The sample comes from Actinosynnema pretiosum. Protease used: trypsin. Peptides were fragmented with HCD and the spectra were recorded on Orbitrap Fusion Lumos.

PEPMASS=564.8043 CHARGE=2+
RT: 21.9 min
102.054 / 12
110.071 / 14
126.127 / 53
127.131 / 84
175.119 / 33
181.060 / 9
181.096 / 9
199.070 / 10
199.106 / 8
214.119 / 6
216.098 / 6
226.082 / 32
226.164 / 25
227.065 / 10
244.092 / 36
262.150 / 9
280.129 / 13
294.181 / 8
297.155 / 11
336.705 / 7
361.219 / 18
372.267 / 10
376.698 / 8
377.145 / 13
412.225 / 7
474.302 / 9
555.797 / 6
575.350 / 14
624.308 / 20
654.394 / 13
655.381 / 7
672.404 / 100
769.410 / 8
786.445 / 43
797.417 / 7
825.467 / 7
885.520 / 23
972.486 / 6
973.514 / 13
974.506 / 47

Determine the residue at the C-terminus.
R = arginine.

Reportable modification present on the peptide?
No, there is none to report.

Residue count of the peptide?
Length: 10 residues.

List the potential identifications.
ENVNPTIVSR
Estimated confidence: high, 99%

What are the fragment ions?
175.119 [y1 +R], 262.150 [y2 +S], 361.219 [y3 +V], 474.302 [y4 +I], 575.350 [y5 +T], 672.404 [y6 +P], 336.705 [y6^2+], 786.445 [y7 +N], 885.520 [y8 +V], 244.092 [b2 +EN], 654.394 [y6-18], 655.381 [y6-17], 226.082 [b2-18], 227.065 [b2-17], 102.054 [a1], 216.098 [a2], 555.797 [parent-18^2+], 181.096 [internal PT-18], 199.106 [internal PT], 214.119 [internal NV]

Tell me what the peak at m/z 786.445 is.
mz=786.445; ion=y7; description=the last 7 residues (NPTIVSR), charge 1+

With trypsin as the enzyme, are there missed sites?
It has none.

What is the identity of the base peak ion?
For m/z 672.404, the assignment is y6: the last 6 residues (PTIVSR), charge 1+.

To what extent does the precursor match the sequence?
The theoretical m/z is 564.8040, which gives an error of +0.5 ppm.